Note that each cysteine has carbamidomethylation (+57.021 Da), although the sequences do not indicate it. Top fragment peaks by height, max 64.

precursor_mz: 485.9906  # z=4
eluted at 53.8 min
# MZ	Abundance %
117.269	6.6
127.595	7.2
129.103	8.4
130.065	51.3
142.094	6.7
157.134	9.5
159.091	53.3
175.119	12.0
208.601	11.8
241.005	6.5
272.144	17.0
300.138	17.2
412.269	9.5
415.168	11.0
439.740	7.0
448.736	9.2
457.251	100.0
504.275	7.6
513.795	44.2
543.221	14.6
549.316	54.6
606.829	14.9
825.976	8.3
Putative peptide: (+26)-ICDQWDALGSLTHSRR (prob. 90%)
Modifications: an acetaldehyde adduct on the N-terminus; Calculated mass: 1939.9323 Da; Share of listed intensity explained: 71%; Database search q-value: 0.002; Species: Homo sapiens
Explained peaks: [(159.091, "W immonium"), (175.119, "y1"), (272.144, "a2"), (300.138, "b2"), (415.168, "b3"), (448.736, "y8-17^2+"), (457.251, "y8^2+"), (513.795, "y9^2+"), (543.221, "b4"), (549.316, "y10^2+"), (606.829, "y11^2+")]

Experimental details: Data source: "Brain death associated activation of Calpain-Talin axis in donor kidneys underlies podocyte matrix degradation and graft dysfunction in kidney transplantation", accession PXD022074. Sample from Homo sapiens. Recorded for this sample: run type: fraction series; material: kidney cortex biopsy, pooled; fraction: gel slice 07. Digestion protease: trypsin. MS used: Q Exactive HF.